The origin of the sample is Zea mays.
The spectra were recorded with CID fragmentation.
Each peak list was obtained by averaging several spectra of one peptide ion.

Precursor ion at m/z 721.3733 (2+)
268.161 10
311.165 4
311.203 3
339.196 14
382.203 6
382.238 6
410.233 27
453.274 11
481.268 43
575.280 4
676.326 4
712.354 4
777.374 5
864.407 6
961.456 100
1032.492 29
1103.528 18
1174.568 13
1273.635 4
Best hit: PAVAAAPSTTTGGGQR
Assignment confidence: 99%
Mods: none; Monoisotopic mass: 1440.7321 Da; Intensity explained: 98%
Explained peaks: 268.161 [b3], 311.165 [int. AAAP], 311.203 [a4], 339.196 [b4], 382.238 [a5], 410.233 [b5], 453.274 [a6], 481.268 [b6], 575.280 [y6], 676.326 [y7], 712.354 [parent-H2O++], 777.374 [y8], 864.407 [y9], 961.456 [y10], 1032.492 [y11], 1103.528 [y12], 1174.568 [y13], 1273.635 [y14]